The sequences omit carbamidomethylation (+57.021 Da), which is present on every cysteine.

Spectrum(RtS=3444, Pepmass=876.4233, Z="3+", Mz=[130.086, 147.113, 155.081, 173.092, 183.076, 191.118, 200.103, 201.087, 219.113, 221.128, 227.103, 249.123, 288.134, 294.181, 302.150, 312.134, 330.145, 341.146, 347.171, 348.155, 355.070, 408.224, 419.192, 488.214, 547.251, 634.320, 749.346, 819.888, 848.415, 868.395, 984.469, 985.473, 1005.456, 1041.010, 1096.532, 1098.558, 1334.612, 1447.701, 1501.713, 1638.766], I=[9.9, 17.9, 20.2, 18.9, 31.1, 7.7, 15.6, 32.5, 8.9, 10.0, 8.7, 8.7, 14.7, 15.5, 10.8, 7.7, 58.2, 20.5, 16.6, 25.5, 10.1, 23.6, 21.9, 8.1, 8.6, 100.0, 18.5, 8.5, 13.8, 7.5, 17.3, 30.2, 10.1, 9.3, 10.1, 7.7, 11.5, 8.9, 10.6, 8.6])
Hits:
  [Acetyl]-GTFAQLSELHCDKLHVDPENFK (0.99)
Mods: acetylation on the N-terminus
Molecular formula: C116H175N31O37S
Calculated monoisotopic mass: 2626.2486 Da
Mass error: -0.2 ppm
Intensity explained: 86%
Order not fixed by the main ion series: G1-T2, S7-L9, C11-K13, P18-E19
Explained peaks: 147.113: y1, 294.181: y2, 408.224: y3, 634.320: y5, 749.346: y6, 848.415: y7, 985.473: y8, 1098.558: y9, 1501.713: y12, 1638.766: y13, 819.888: y13^2, 984.469: y16^2, 1041.010: y17^2, 201.087: b2, 348.155: b3, 419.192: b4, 547.251: b5, 130.086: y1-NH3, 1096.532: y18-NH3^2, 183.076: b2-H2O, 330.145: b3-H2O, 173.092: a2, 191.118: internal-FA-CO, 200.103: internal-AQ, 219.113: internal-FA, 221.128: internal-TF-CO, 227.103: internal-PE, 249.123: internal-TF, 341.146: internal-PEN, 347.171: internal-FAQ, 488.214: internal-PENF

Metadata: Derived from Homo sapiens. Experimental condition: clinical group: histologically normal; time: fetal; material: heart; extract: SDS-PAGE gel protein fractionation; method: gel fractionation, LTQ Orbitrap Velos; fraction: 24. Digestion: trypsin. The method of fragmentation was HCD.